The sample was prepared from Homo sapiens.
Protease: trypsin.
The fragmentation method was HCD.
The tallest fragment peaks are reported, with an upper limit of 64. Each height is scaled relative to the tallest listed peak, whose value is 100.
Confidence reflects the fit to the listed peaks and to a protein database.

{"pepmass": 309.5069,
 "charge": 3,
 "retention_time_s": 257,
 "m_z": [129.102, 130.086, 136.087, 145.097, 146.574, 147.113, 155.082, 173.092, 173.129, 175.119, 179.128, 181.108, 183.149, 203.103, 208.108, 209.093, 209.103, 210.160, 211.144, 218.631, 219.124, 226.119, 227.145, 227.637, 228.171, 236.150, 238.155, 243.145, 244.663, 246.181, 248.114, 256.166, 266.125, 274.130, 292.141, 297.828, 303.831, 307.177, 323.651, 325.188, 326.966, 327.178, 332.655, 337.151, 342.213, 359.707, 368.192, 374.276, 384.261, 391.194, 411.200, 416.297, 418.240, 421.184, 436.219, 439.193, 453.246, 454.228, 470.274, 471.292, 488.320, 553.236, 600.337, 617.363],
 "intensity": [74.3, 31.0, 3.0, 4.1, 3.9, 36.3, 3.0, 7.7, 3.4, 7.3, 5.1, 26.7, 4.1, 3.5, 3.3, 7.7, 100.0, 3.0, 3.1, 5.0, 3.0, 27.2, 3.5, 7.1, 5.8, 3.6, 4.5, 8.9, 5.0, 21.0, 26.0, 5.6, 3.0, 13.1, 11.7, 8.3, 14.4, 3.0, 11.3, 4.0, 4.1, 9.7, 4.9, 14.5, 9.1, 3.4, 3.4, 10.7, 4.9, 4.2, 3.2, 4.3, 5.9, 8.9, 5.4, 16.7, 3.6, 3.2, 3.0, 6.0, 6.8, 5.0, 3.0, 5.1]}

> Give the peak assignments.
147.113 → y1 +K
246.181 → y2 +V
374.276 → y3 +K
488.320 → y4 +N
244.663 → y4^2+
617.363 → y5 +E
359.707 → y6^2+ +T
209.103 → b2 +HA
439.193 → b4 +TE
553.236 → b5 +N
129.102 → y1-18
130.086 → y1-17
228.171 → y2-18
179.128 → y3-17^2+
471.292 → y4-17
236.150 → y4-17^2+
600.337 → y5-17
292.141 → b3-18
146.574 → b3-18^2+
421.184 → b4-18
332.655 → b6-17^2+
181.108 → a2
411.200 → a4
303.831 → prec-17^3+
145.097 → internal AT-28
155.082 → internal AT-18
173.092 → internal AT
243.145 → internal NK
342.213 → internal NKV

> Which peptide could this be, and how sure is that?
HATENKVK
Certainty: high
Runners-up: none

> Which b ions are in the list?
b2, b4 and b5.

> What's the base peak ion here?
The peak at m/z 209.103 is assigned to b2, which represents the first 2 residues (HA), charge 1+.